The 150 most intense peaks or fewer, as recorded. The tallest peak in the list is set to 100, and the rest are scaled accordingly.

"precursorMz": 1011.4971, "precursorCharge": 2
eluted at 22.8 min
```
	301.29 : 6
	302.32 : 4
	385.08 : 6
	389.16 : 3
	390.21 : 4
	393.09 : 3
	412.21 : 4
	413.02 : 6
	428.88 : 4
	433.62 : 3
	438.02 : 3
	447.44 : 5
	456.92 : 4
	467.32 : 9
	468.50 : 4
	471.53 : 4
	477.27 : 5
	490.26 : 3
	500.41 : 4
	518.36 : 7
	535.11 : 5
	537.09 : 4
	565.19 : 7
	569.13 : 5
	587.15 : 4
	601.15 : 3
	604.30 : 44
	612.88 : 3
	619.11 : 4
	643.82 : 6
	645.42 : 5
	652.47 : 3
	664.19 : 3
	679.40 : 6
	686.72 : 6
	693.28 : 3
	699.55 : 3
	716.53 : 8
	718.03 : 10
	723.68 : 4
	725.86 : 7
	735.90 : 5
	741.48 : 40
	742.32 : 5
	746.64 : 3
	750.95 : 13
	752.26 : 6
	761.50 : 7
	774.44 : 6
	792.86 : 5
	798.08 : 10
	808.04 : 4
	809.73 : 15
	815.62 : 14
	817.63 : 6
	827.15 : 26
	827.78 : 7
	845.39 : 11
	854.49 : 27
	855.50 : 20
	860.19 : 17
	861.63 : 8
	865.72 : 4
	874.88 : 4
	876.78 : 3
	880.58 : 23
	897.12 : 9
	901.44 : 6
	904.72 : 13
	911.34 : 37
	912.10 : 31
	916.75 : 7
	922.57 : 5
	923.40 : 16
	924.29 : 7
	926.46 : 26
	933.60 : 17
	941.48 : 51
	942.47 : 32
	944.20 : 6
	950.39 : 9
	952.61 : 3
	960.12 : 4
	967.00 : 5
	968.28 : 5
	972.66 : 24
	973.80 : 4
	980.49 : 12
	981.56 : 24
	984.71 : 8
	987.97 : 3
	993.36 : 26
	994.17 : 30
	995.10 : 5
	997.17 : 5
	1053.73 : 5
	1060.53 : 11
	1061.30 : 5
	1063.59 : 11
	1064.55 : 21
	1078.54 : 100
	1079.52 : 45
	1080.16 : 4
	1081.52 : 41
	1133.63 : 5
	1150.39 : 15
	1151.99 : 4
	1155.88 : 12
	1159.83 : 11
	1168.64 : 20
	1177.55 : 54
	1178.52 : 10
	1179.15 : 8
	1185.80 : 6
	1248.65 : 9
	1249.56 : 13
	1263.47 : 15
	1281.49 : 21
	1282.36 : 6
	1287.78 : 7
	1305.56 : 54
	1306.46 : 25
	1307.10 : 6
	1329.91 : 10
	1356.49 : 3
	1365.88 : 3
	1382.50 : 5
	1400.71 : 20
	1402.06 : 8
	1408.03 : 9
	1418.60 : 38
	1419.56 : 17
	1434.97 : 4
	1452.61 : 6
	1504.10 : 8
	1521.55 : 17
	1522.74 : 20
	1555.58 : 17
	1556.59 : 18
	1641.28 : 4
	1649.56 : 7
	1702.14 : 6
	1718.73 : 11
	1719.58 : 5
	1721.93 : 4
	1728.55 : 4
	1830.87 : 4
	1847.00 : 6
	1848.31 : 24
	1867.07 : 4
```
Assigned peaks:
467.32 y3+ +YER
604.30 y4+ +H
741.48 y5+ +H
854.49 y6+ +L
941.48 y7+ +S
1078.54 y8+ +H
1177.55 y9+ +V
1248.65 y10+ +A
1305.56 y11+ +G
718.03 y12++ +E
911.34 y16++
774.44 b8+
845.39 b9+ +A
1081.52 b11+ +VH
1168.64 b12+ +S
1418.60 b14+ +LH
1718.73 b16+ +HY
923.40 y7-H2O+
1060.53 y8-H2O+
926.46 b10-H2O+
1063.59 b11-H2O+
1064.55 b11-NH3+
1400.71 b14-H2O+
1830.87 b17-NH3+
742.32 y5+ M+1
924.29 y7-H2O+ M+1
942.47 y7+ M+1
1079.52 y8+ M+1
1178.52 y9+ M+1
1306.46 y11+ M+1
1419.56 b14+ M+1
1719.58 b16+ M+1
Matches:
* SLTAQSEGAVHSLHHYER (99%)
Elemental formula: C86H132N28O29
Theoretical neutral mass: 2020.9715 Da
Error: +4.0 ppm
Explained intensity: 46%
Cleavages seen: 12 of 17
Taxon: Trypanosoma brucei

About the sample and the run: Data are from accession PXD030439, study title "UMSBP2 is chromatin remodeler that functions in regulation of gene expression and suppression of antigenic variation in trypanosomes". The sample analysed here came from Trypanosoma brucei. The sample: material: cell lysate; treatment: affinity pull-down with TbUMSBP2 bait; extract: high-salt eluate, SDS-PAGE gel band, tryptic digest. Peptides were generated by digestion with trypsin. The mass spectrometer used was LTQ Orbitrap, with CID as the fragmentation method. MS2 resolution: low (0.5 m/z tolerance).